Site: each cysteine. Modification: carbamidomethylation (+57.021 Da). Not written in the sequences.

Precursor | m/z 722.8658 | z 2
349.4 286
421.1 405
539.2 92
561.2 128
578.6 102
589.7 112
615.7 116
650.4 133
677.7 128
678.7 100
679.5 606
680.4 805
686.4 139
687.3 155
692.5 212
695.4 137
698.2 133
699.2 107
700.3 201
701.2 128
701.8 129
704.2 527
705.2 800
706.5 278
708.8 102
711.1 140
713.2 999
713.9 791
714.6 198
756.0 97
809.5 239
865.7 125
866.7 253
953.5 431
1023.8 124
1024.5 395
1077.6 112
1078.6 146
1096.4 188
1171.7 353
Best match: CLFASGSPFEPVK(+6)
Reliability: secure, 99%
Formula: C60[13C]6H99N15O19S; Monoisotopic mass: 1443.7164 Da; Matched intensity: 43%; Bonds covered: 6 of 12; Species: Mus musculus; Precursor neutral mass: 1443.717 Da; Residues the ladder does not order: C1-L2, S7-E10, P11-K13
Explained peaks:
- 349.4: y3
- 421.1: b3
- 561.2: b5-H2O
- 695.4: a7
- 705.2: b7-H2O
- 713.9: p-H2O++
- 809.5: y7
- 866.7: y8
- 953.5: y9
- 1024.5: y10
- 1078.6: b10-H2O
- 1096.4: b10
- 1171.7: y11

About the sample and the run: Species of origin: Mus musculus. Conditions of this sample: strain: TtT/GF; material: cultured cells; silac mix: vehicle (light) and SB431542 TGFβ receptor I inhibitor (heavy); fraction: fraction 8. The peptides come from proteins digested with trypsin. Acquired on LTQ Orbitrap. The fragment scans are low resolution (about ±0.5 m/z).